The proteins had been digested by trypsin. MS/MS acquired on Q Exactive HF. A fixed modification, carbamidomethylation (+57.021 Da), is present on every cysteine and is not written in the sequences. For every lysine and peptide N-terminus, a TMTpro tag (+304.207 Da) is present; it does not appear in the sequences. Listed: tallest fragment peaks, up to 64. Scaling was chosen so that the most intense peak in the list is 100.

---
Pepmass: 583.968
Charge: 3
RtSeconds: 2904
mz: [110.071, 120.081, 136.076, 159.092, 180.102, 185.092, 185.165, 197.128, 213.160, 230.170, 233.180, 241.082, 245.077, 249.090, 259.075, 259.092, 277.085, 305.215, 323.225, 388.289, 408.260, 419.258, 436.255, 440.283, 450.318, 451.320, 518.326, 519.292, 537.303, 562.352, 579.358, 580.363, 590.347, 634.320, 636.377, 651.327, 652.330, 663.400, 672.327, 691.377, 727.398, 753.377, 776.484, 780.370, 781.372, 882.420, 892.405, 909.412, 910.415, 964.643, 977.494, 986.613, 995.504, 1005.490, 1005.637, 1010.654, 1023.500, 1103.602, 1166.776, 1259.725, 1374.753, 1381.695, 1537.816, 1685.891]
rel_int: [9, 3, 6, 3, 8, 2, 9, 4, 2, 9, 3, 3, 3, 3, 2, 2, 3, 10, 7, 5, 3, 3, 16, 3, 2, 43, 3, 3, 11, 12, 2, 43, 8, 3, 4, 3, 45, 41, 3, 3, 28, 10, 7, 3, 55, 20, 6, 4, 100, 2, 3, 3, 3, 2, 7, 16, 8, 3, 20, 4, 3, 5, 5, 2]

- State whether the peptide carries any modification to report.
  Affirmative: oxidation on M7.

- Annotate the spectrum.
  451.320 is y_1+ | 580.363 is y_2+ | 727.398 is y_3+ | 436.255 is b_1+ | 537.303 is b_2+ | 652.330 is b_3+ | 781.372 is b_4+ | 910.415 is b_5+ | 1023.500 is b_6+ | 562.352 is y_2-H2O+ | 663.400 is y_3-CH4SO+ | 776.484 is y_4-CH4SO+ | 519.292 is b_2-H2O+ | 634.320 is b_3-H2O+ | 892.405 is b_5-H2O+ | 1005.490 is b_6-H2O+ | 408.260 is a_1+ | 753.377 is a_4+ | 882.420 is a_5+ | 995.504 is a_6+ | 241.082 is int(EE-H2O) | 245.077 is int(DE) | 249.090 is int(M[Oxidation]E-CO) | 259.075 is int(M[Oxidation]E-H2O) | 259.092 is int(EE) | 277.085 is int(M[Oxidation]E) | 305.215 is cleaved tag

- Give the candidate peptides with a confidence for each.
    MTDEEIM[Oxidation]EK | confident, 99%

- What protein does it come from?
  Serine/threonine-protein kinase PAK 2 (Pak2, Q64303), residues 227 to 235.

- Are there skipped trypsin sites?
  The peptide contains none.

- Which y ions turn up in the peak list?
  y1, y2 and y3.

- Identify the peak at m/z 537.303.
  What appears at m/z 537.303 is b_2+, namely the first 2 residues (MT), charge 1+.